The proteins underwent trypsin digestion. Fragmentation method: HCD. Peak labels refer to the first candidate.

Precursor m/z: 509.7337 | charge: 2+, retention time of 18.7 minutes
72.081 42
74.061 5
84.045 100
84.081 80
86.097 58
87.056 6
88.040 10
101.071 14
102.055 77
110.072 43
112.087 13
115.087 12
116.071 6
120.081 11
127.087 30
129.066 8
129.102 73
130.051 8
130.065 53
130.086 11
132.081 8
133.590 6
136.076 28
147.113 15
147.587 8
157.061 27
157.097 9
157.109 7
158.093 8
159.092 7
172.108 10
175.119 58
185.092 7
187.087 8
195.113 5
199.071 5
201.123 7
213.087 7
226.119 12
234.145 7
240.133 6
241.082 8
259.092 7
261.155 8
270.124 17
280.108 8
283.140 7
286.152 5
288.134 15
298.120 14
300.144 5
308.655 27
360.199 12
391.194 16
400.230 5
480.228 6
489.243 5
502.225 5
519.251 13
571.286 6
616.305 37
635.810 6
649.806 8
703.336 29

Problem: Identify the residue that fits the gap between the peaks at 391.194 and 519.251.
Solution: A difference of 128.057 is observed; it matches glutamine (Q), residue mass 128.059.

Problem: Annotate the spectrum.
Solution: E-H2O immonium at 84.045, a1 at 102.055, y1 at 175.119, y5 at 616.305, y6 at 703.336, y5++ at 308.655, y3 at 391.194, a2 at 288.134, b2-H2O at 298.120, Q immonium at 101.071, y4 at 519.251, R-NH3 immonium at 112.087, D immonium at 88.040, y1-NH3 at 158.093, W immonium at 159.092, y1-H2O at 157.109, y4-NH3 at 502.225, y5-NH3++ at 300.144, T immonium at 74.061

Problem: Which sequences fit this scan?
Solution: EWSPQTDR
Match probability: 99%

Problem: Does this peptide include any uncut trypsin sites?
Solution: No.

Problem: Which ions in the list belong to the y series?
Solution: y1, y3, y4, y5 and y6.

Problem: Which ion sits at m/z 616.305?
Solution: You are looking at y5 at m/z 616.305, which corresponds to the last 5 residues (PQTDR), charge 1+.

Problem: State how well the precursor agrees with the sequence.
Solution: +1.2 ppm, based on a calculated m/z of 509.7331.